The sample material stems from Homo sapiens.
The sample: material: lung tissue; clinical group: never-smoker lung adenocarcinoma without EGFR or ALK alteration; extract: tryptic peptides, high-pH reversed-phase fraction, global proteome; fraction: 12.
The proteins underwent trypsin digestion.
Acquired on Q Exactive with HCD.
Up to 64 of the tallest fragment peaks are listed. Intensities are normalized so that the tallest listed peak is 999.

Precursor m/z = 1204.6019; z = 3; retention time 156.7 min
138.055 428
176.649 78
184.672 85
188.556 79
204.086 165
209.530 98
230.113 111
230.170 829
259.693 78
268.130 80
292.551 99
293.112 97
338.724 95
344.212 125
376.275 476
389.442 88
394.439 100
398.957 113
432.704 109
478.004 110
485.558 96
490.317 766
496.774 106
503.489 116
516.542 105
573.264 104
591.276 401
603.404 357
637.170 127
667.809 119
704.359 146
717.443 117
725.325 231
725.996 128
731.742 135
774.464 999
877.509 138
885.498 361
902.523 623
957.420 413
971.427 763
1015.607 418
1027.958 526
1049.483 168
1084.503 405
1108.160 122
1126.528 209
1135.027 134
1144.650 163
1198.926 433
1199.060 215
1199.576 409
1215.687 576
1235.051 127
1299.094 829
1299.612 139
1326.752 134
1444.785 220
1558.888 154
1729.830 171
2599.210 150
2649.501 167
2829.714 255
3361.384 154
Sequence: [+229.1629]-NSC[+57.0215]ISEEERDAYEELLTQAEIQGNINK[+229.1629] (near certain)
PTMs: a TMT 6/10/11-plex tag on the N-terminus, carbamidomethylation on C3 and a TMT 6/10/11-plex tag on K27 | Chemical formula: C146[13C]8H249N39[15N]2O56S | Calculated mass: 3610.7827 Da | From protein: Ras GTPase-activating-like protein IQGAP2 (IQGAP2, Q13576) | Organism: Homo sapiens
Peak annotations: int(TQ) at 230.11, whole tag at 230.17, int(YE) at 293.11, b1 at 344.21, y1 at 376.28, y2 at 490.32, b3-H2O at 573.26, b3 at 591.28, y3 at 603.40, b9^2 at 667.81, b4 at 704.36, y4 at 717.44, b10^2 at 725.33, y5 at 774.46, y6-NH3 at 885.50, y6 at 902.52, b14^2 at 971.43, y7 at 1015.61, b15^2 at 1027.96, b7 at 1049.48, b16^2 at 1084.50, b17^2 at 1135.03, y8 at 1144.65, p-NH3^3 at 1198.93, b18^2 at 1199.06, y9 at 1215.69, b20^2 at 1299.09, y11 at 1444.79